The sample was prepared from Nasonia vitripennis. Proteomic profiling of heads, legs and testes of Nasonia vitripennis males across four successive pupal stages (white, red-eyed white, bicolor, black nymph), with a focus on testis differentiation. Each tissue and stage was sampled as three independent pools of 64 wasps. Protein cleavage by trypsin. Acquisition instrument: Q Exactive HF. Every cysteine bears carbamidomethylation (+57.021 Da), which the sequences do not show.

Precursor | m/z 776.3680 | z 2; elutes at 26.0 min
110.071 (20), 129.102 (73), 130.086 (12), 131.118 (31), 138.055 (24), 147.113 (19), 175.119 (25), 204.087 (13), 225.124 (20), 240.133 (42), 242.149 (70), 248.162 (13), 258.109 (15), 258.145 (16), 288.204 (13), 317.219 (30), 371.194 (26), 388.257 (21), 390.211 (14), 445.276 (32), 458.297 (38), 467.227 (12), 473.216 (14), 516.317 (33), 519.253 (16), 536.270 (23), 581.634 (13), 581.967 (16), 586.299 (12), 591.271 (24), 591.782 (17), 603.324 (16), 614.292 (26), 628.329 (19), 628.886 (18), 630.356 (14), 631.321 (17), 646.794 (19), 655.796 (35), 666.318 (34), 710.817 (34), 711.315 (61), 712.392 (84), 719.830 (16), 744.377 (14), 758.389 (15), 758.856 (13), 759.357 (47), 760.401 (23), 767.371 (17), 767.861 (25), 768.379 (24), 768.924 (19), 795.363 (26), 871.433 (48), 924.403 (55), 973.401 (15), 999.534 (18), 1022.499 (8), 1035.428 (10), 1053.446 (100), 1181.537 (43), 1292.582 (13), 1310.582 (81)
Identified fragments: 175.119: y1+, 225.124: b2-NH3+, 240.133: internal EK-H2O, 242.149: b2+, 258.109: internal QE, 258.145: internal EK, 371.194: b3+, 390.211: y3+, 519.253: y4+, 591.271: y9++, 628.329: b5+, 646.794: y10-H2O++, 655.796: y10++, 666.318: y5+, 710.817: y11-H2O++, 711.315: y11-NH3++, 719.830: y11++, 767.371: precursor-H2O++, 767.861: precursor-NH3++, 795.363: y6+, 924.403: y7+, 1035.428: y8-H2O+, 1053.446: y8+, 1181.537: y9+, 1292.582: y10-H2O+, 1310.582: y10+
Possible sequences:
1. IQEKEEEFENTR: confident
Modifications: none; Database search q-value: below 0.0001